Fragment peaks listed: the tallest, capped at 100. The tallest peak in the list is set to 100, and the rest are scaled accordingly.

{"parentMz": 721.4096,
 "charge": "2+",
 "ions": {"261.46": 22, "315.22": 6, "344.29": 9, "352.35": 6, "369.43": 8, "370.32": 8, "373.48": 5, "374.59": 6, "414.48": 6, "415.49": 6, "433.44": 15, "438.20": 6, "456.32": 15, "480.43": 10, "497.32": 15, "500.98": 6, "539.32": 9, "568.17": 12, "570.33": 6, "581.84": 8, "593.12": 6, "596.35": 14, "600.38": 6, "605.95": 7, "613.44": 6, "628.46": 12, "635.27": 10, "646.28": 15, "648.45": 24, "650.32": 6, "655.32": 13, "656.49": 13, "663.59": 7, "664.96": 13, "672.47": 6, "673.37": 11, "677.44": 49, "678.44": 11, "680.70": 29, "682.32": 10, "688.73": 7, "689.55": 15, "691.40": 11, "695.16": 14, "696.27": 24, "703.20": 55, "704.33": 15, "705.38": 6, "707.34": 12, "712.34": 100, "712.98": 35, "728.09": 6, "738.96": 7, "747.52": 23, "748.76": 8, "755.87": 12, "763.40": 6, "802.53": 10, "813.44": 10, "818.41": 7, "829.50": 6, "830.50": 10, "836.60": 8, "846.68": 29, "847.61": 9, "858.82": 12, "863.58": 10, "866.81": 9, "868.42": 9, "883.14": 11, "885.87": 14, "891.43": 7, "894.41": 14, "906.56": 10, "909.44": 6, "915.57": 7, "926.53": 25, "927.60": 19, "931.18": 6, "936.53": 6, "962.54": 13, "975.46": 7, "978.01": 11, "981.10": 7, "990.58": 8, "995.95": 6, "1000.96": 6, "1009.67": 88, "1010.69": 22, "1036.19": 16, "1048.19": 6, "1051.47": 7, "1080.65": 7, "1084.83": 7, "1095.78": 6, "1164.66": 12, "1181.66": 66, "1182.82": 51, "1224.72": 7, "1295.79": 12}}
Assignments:
373.48,y3 +LIK
648.45,y5 +FQ
747.52,y6 +V
846.68,y7 +V
1009.67,y8 +Y
1080.65,y9 +A
1181.66,y10 +T
664.96,y11^2+ +M[+15.9949]
433.44,b4
596.35,b5 +Y
1295.79,b11
829.50,y7-17
344.29,b3-18
677.44,b6-18
1051.47,b9-18
1164.66,b10-18 or y10-17
712.34,precursor-18^2+
678.44,b6-18 isotope
847.61,y7 isotope
1010.69,y8 isotope
1182.82,y10 isotope
Proposed peptide: LM[+15.9949]TAYVVFQLIK - 99%
Theoretical neutral mass: 1440.8051 Da; Mass error: -0.3 ppm; Explained intensity: 40%; Backbone bonds with an ion: 9 of 11; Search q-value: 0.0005; Observed mass: 1440.805 Da; Stretches of unproven order: F8-Q9

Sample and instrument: Species listed for the study: Bathymodiolus thermophilus and Bathymodiolus azoricus. Conditions of this sample: material: gill tissue. Proteins were cut into peptides with trypsin. Fragment tolerance: 0.5 m/z.